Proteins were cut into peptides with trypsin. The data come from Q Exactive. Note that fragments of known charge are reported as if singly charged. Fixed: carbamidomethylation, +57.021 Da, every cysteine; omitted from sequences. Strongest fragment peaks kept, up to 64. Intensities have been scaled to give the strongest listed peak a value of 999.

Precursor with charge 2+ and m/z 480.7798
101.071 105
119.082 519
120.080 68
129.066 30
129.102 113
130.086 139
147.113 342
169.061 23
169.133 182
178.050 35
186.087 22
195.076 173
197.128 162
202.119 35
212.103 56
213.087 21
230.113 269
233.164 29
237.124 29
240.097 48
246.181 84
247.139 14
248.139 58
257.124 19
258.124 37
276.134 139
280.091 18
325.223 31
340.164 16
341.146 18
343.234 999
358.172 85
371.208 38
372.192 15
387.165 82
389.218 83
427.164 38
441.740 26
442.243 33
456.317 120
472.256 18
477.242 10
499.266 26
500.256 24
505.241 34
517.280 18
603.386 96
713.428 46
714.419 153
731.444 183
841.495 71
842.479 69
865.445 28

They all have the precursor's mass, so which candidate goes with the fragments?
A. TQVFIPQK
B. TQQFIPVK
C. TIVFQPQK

Result: B, TQQFIPVK.

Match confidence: 99%
Assignments: 101.071 -> Imm-Q, 120.080 -> Imm-F, 129.102 -> y1-18, 130.086 -> y1-17, 147.113 -> y1, 169.133 -> int. PV-28, 197.128 -> int. PV, 202.119 -> a2, 212.103 -> b2-18, 213.087 -> b2-17, 230.113 -> b2, 246.181 -> y2, 248.139 -> int. QF-28, 257.124 -> int. QQ, 276.134 -> int. QF, 325.223 -> y3-18, 340.164 -> b3-18, 341.146 -> b3-17, 343.234 -> y3, 358.172 -> b3, 389.218 -> int. QFI, 456.317 -> y4, 477.242 -> a4, 505.241 -> b4, 603.386 -> y5, 714.419 -> y6-17, 731.444 -> y6, 842.479 -> y7-17